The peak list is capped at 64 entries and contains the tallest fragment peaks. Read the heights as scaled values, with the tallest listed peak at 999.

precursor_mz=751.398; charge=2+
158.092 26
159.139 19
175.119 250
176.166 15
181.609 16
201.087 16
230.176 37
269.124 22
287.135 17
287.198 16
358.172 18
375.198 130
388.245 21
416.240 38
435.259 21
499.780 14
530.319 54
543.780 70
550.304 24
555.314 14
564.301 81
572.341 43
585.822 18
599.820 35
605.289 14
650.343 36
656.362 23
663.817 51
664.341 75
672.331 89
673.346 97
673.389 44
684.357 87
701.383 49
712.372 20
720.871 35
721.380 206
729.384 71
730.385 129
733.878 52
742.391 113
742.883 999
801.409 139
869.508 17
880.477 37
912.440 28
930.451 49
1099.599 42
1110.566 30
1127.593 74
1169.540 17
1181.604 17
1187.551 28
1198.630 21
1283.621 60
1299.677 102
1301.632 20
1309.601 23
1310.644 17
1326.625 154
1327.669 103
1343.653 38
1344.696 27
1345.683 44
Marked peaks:
ion	m/z
precursor-NH3++	742.883
y1	175.119
y7	801.409
y3	375.198
precursor-H2O++	742.391
b10	1327.669
a10	1299.677
b4-NH3	684.357
b8++	564.301
b10++	664.341
b8	1127.593
y9++	543.780
b4	701.383
y8	930.451
a4	673.389
b3	572.341
a8	1099.599
b2	416.240
b6-NH3	880.477
b9++	599.820
b8-NH3	1110.566
y8-H2O	912.440
y1-NH3	158.092
a2	388.245
b9	1198.630
y3-NH3	358.172
b9-NH3	1181.604
b10-NH3	1310.644
y2-NH3	287.135
int(EA)	201.087
b7++	499.780
y5	605.289
b3-NH3	555.314
Call: (+229.16)-GEREPVTEAER, probability 99%
Mods: a TMT 6/10/11-plex tag on the N-terminus | Elemental formula: C59[13C]4H105N18[15N]O23 | Monoisotopic mass: 1500.7735 Da | Explained intensity: 66% | Cleavages seen: 8 of 10 | Precursor neutral mass: 1500.781 Da | Residues whose order the peaks leave open: G1-E2, P5-V6

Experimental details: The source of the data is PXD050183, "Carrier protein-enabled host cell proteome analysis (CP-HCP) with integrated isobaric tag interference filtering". Material from Escherichia coli was analysed. Sample conditions: strain: DH5-alpha; material: cell lysate digest; medium: LB broth. For digestion, trypsin was used. Fragmentation: HCD; instrument: Orbitrap Fusion.